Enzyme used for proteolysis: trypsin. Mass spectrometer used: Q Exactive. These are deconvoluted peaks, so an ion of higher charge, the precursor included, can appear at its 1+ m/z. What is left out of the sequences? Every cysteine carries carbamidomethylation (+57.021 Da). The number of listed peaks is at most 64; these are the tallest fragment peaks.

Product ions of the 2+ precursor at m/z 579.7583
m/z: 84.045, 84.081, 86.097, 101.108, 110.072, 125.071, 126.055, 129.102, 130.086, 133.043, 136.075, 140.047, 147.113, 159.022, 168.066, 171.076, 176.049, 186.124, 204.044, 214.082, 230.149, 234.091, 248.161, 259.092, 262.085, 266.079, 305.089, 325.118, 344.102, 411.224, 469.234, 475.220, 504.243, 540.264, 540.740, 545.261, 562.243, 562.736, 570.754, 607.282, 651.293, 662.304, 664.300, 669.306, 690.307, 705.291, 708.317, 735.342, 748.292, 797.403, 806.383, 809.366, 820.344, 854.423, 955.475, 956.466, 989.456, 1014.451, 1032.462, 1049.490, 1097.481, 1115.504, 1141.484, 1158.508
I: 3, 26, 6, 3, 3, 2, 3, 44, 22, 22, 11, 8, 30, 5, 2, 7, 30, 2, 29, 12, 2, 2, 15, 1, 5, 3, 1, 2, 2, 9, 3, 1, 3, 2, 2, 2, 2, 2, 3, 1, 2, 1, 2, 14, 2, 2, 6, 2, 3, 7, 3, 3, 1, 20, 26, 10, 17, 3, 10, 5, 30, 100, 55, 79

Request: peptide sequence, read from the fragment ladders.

The neutral mass is 1157.502 Da for the 2+ precursor at m/z 579.7583.

The y series goes from the C-terminus, and its starting value is water plus a proton (19.018):
y1 147.113: +128.095 = K
y2 248.161: +101.048 = T
y3 411.224: +163.063 = Y
y4 540.264: +129.040 = E
y5 669.306: +129.042 = E
y6 797.403: +128.097 = K
y7 854.423: +57.020 = G
y8 955.475: +101.052 = T
MH+ - last y ion: 203.03 = C(+57.02) with the terminal +43.01

b ladder as read from the N-terminus, with a proton (1.007) as the base:
b1 204.044: +203.037 = C(+57.02) with the terminal +43.01
b2 305.089: +101.045 = T
b 748.292: +443.203 = a stretch that the mass alone does not identify
From the final b ion to the whole peptide (MH+ minus water): 392.21 = a stretch that the mass alone does not identify

Matched to [Carbamyl]-CTGKEEYTK, 1157.502 Da calc.

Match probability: 90%
Annotation:
y(1): 147.113
y(2): 248.161
y(3): 411.224
y(4): 540.264
y(5): 669.306
y(6): 797.403
y(7): 854.423
y(8): 955.475
b(1): 204.044
b(2): 305.089
b(6): 748.292
y(1)-H2O: 129.102
y(1)-NH3: 130.086
y(2)-H2O: 230.149
y(5)-H2O: 651.293
y(8)-H2O²⁺: 469.234
b(3)-H2O: 344.102
a(1): 176.049
prec-H2O²⁺: 570.754
prec: 1158.508
E-H2O immonium: 84.045
K-NH3 immonium: 84.081
K immonium: 101.108
C(cam) immonium: 133.043
Y immonium: 136.075